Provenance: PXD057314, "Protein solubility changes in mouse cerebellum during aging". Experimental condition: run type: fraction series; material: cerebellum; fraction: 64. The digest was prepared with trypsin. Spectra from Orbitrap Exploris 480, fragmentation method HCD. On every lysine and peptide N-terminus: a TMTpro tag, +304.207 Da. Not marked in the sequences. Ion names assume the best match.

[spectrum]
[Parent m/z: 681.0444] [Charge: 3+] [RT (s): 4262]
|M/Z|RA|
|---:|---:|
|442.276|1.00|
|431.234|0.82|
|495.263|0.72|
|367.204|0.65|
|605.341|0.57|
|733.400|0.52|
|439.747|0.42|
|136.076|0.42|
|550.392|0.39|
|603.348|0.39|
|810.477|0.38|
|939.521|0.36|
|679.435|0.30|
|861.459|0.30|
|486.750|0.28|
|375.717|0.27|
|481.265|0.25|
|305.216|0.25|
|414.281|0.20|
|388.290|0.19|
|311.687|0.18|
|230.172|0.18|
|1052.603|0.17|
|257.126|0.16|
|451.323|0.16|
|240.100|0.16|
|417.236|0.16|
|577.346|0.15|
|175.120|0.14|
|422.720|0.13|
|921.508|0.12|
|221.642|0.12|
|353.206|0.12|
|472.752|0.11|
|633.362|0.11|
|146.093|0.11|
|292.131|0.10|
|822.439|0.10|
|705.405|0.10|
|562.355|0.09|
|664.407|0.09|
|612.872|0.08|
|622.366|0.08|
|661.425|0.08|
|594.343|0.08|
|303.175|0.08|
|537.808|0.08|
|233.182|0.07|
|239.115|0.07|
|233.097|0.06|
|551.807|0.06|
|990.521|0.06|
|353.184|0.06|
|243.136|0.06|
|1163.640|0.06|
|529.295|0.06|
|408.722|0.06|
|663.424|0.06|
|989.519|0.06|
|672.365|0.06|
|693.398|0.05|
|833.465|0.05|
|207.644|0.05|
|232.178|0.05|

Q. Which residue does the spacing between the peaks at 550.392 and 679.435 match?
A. A difference of 129.043 is observed; it matches glutamate (E), residue mass 129.043.

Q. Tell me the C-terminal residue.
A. Residue: valine (V).

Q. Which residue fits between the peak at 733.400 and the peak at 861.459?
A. A gap of 128.059 fits glutamine (Q), residue mass 128.059.

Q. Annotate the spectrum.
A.
- 550.392: y2
- 679.435: y3
- 810.477: y4
- 939.521: y5
- 1052.603: y6
- 442.276: b1
- 221.642: b1++
- 605.341: b2
- 303.175: b2++
- 733.400: b3
- 367.204: b3++
- 861.459: b4
- 431.234: b4++
- 989.519: b5
- 495.263: b5++
- 551.807: b6++
- 661.425: y3-H2O
- 921.508: y5-H2O
- 1163.640: y7-NH3
- 422.720: b4-NH3++
- 486.750: b5-NH3++
- 414.281: a1
- 577.346: a2
- 705.405: a3
- 833.465: a4
- 243.136: internal IE
- 257.126: internal QQ
- 292.131: internal YQ
- 562.355: internal EK
- 693.398: internal MEK
- 822.439: internal EMEK
- 136.076: imm(Y)
- 305.216: intact tag
- 990.521: b5 M+1

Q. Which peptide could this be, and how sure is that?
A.
1) HYQQQIEMEKV	0.99

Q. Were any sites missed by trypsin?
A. Yes, 1: after K10.